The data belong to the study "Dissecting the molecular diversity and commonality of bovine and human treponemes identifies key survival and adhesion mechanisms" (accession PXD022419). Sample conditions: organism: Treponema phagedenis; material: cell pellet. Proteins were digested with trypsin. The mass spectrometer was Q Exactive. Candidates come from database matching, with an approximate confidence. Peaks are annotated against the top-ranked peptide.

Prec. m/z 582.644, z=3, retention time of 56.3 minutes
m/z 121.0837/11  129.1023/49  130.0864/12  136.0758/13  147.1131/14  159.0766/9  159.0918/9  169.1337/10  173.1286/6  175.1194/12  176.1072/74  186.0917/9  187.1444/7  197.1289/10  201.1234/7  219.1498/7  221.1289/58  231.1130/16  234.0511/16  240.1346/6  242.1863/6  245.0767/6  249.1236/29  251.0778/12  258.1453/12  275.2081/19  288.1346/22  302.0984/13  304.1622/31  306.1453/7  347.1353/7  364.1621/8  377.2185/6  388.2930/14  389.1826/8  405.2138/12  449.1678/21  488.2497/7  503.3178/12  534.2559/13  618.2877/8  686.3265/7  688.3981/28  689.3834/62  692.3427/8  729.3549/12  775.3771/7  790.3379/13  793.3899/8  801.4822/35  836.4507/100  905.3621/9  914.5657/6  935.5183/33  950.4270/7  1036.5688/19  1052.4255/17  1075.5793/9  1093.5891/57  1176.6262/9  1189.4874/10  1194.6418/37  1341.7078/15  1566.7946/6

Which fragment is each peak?
129.1023 [y1-H2O+], 130.0864 [y1-NH3+], 147.1131 [y1+], 159.0766 [internal TG], 173.1286 [internal TV-CO], 201.1234 [internal TV], 221.1289 [a2+], 231.1130 [b2-H2O+], 240.1346 [internal TGV-H2O], 242.1863 [internal IK], 245.0767 [internal ED], 249.1236 [b2+], 258.1453 [internal TGV], 275.2081 [y2+], 288.1346 [b3-H2O+], 302.0984 [internal GED], 306.1453 [b3+], 377.2185 [a4+], 388.2930 [y3+], 405.2138 [b4+], 449.1678 [internal FGED], 503.3178 [y4+], 689.3834 [y6+], 692.3427 [b7-H2O+], 793.3899 [b8-H2O+], 836.4507 [y7+], 935.5183 [y8+], 1036.5688 [y9+], 1075.5793 [y10-H2O+], 1093.5891 [y10+], 1176.6262 [y11-H2O+], 1194.6418 [y11+], 1341.7078 [y12+]

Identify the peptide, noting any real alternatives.
FTGVFTGTVFGEDIKK
Confidence: very high
Probable second peptide in the scan: WKEDLGIPVVHFDGDQADER/4 at m/z 582.28, with 175.1194 [y1+], 304.1622 [y2+], 618.2877 [y5+], 729.3549 [b6+], 790.3379 [y7+], 905.3621 [y8+], 1052.4255 [y9+], 1189.4874 [y10+]